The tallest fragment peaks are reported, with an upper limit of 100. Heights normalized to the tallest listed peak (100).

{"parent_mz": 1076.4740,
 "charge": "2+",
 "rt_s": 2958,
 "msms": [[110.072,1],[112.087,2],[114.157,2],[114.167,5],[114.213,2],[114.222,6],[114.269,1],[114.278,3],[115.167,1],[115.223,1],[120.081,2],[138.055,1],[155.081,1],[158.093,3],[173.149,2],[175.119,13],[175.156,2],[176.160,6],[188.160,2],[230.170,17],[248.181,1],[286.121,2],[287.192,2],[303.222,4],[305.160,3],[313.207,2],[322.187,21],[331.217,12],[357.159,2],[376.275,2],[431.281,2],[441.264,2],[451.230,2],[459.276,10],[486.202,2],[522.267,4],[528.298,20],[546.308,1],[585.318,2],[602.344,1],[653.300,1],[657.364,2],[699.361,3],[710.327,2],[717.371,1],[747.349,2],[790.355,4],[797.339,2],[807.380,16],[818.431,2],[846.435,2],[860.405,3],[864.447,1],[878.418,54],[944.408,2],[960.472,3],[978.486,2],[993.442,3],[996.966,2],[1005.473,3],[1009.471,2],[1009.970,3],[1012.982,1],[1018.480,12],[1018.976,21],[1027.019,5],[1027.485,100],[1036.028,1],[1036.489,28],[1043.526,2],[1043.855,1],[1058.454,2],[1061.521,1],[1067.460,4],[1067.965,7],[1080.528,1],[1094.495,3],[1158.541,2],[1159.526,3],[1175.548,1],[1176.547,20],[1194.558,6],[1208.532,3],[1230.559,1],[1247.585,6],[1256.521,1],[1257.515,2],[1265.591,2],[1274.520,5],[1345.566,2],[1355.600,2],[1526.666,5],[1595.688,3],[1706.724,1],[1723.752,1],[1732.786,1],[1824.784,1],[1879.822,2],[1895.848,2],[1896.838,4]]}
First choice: (tmt)-TQS(ph)GNFNTDAPGMAEFR
How sure: secure, 99%
Molecular formula: C85[13C]4H136N24[15N]O33PS
Theoretical neutral mass: 2150.9295 Da
Mass error: +1.8 ppm
Matched intensity: 71%
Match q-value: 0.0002
Order taken from the database: G4-N5
Assigned peaks: 112.09 -> Imm-R-NH3 | 120.08 -> Imm-F | 155.08 -> int PG | 158.09 -> y1-NH3 | 175.12 -> y1 | 230.17 -> whole tag | 286.12 -> int PGM | 303.22 -> a1 | 305.16 -> y2-NH3 | 322.19 -> y2 | 331.22 -> b1 | 357.16 -> int APGM | 431.28 -> a2 | 441.26 -> b2-H2O | 451.23 -> y3 | 459.28 -> b2 | 486.20 -> int PGMAE | 522.27 -> y4 | 528.30 -> b3-H3PO4 | 585.32 -> b4-H3PO4 | 653.30 -> y5 | 699.36 -> b5-H3PO4 | 710.33 -> y6 | 790.36 -> y7-NH3 | 797.34 -> b5 | 807.38 -> y7 | 846.44 -> b6-H3PO4 | 860.41 -> y8-H2O | 878.42 -> y8 | 944.41 -> b6 | 960.47 -> b7-H3PO4 | 993.44 -> y9 | 1027.49 -> parent-H3PO4++ | 1058.45 -> b7 | 1061.52 -> b8-H3PO4 | 1067.46 -> parent-H2O++ | 1067.97 -> parent-NH3++ | 1094.50 -> y10 | 1176.55 -> b9-H3PO4 | 1208.53 -> y11 | 1247.59 -> b10-H3PO4 | 1256.52 -> b9-H2O | 1257.52 -> b9-H2O iso1 | 1274.52 -> b9 | 1345.57 -> b10 | 1355.60 -> y12 | 1526.67 -> y14 | 1595.69 -> y15-H3PO4 | 1723.75 -> y16-H3PO4 | 1732.79 -> b15-H3PO4

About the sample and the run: Biological source: Mus musculus. Liver lysed in 8 M urea, reduced, alkylated and trypsin-digested. Peptides TMT-labelled and pooled, fractionated by high-pH reverse-phase HPLC into 12 fractions, IMAC phosphopeptide enrichment, then LC-MS/MS on a Q Exactive Plus. Experimental condition: material: liver; extract: phosphopeptides (IMAC enrichment). Proteolysis: trypsin. Data were collected with HCD fragmentation on Q Exactive Plus.